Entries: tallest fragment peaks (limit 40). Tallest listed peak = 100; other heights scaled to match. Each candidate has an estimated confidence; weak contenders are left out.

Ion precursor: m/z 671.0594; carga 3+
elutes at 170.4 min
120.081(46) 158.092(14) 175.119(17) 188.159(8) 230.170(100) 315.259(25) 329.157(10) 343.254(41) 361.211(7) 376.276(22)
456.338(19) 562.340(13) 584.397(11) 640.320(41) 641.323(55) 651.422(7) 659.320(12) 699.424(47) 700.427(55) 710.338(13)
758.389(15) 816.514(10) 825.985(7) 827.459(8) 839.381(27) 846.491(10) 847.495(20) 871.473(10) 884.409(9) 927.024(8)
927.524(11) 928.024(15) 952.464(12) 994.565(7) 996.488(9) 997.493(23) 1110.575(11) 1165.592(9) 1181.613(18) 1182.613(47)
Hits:
1. (tmt)-MFSDEILLSLTRK(tmt): 0.90
Modified residues: a TMT 6/10/11-plex tag on the N-terminus and a TMT 6/10/11-plex tag on K13
Molecular formula: C85[13C]8H157N19[15N]2O25S
Theoretical neutral mass: 2010.1589 Da
Precursor mass error: -1.3 ppm
Explained intensity: 36%
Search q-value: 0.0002
Source protein: Protein O-glucosyltransferase 3 (POGLUT3, Q7Z4H8)
Location: 216-228
Order not fixed by the main ion series: F2-D4, L7-R12
Peak labels: 120.081: imm. F, 230.170: intact tag, 361.211: b1, 376.276: y1, 651.422: y9++, 700.427: y10-NH3++, 710.338: b4, 816.514: y5-NH3, 825.985: y12++, 839.381: b5, 952.464: b6
Likely interfering peptide: (tmt)-LLQDFFNGR (2+, m/z 669.87): 175.119: y1, 456.338: b2, 584.397: b3, 640.320: y5, 699.424: b4, 846.491: b5, 996.488: y8

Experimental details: Sample source (organism): Homo sapiens. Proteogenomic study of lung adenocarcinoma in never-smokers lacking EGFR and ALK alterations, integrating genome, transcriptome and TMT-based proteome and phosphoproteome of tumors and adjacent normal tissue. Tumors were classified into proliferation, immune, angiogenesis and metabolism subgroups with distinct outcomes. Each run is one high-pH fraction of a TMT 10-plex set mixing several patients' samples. For digestion, trypsin was used. Instrument and fragmentation method: Q Exactive, HCD.